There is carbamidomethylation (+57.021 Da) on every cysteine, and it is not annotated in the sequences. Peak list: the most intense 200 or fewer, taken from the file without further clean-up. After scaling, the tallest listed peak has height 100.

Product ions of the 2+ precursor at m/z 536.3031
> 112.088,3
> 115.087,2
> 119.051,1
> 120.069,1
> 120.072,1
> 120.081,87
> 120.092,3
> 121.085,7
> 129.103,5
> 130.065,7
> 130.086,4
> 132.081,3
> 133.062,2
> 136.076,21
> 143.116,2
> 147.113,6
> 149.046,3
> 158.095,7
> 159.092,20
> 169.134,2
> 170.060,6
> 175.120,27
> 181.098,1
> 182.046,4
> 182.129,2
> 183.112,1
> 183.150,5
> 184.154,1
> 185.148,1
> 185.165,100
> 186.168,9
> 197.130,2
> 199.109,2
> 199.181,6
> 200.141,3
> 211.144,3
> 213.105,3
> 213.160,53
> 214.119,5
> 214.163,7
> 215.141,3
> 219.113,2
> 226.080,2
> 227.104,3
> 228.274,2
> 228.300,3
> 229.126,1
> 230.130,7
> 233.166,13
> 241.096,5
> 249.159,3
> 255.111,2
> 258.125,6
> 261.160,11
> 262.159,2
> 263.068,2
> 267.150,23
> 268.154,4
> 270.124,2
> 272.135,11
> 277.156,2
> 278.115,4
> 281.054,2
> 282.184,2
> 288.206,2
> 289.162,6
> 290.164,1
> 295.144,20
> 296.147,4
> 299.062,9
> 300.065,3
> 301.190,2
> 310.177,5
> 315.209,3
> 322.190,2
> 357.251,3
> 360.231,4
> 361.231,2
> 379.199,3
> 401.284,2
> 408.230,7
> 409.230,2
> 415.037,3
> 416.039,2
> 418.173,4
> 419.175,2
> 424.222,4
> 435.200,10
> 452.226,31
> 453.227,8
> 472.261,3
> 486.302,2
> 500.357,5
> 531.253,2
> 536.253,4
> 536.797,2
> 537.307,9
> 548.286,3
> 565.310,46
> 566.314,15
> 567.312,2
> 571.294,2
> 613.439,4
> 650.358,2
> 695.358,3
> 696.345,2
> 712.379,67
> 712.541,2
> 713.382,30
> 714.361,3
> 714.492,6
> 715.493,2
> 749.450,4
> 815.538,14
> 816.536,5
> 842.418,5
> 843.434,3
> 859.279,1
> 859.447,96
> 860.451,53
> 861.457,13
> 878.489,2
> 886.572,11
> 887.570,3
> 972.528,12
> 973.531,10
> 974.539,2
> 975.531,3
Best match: VLFFIYNR [0.99]
PTMs: none
Molecular formula: C54H78N12O11
Share of listed intensity explained: 74%
Bond coverage: 7 of 7
Measured neutral mass: 1070.592 Da
Fragment matches:
imm R-17: 112.088
imm F: 120.081
imm F 13C: 121.085
imm Y: 136.076
y1-17: 158.095
y1: 175.120
a2: 185.165
a2 13C: 186.168
b2: 213.160
b2 13C: 214.163
int. LF-28: 233.166
int. IY-28: 249.159
int. LF: 261.160
int. FF-28: 267.150
int. FF-28 13C: 268.154
y2-17: 272.135
int. IY: 277.156
int. YN: 278.115
y2: 289.162
y2 13C: 290.164
int. FF: 295.144
int. FF 13C: 296.147
b3: 360.231
int. LFF: 408.230
int. LFF 13C: 409.230
int. FIY: 424.222
y3-17: 435.200
y3: 452.226
y3 13C: 453.227
y4-17: 548.286
y4: 565.310
y4 13C: 566.314
int. FFIY: 571.294
y5-17: 695.358
y5: 712.379
y5 13C: 713.382
y6-17: 842.418
y6: 859.447
y6 13C: 860.451
y6 13C2: 861.457
y7: 972.528
y7 13C: 973.531
y7 13C2: 974.539

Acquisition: Organism of origin: Bombyx mori. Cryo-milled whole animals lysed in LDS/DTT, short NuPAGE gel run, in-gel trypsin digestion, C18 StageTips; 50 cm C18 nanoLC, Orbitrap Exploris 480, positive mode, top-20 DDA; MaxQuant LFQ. Proteins were proteolysed with trypsin. MS instrument: Orbitrap Exploris 480 | fragmentation: HCD.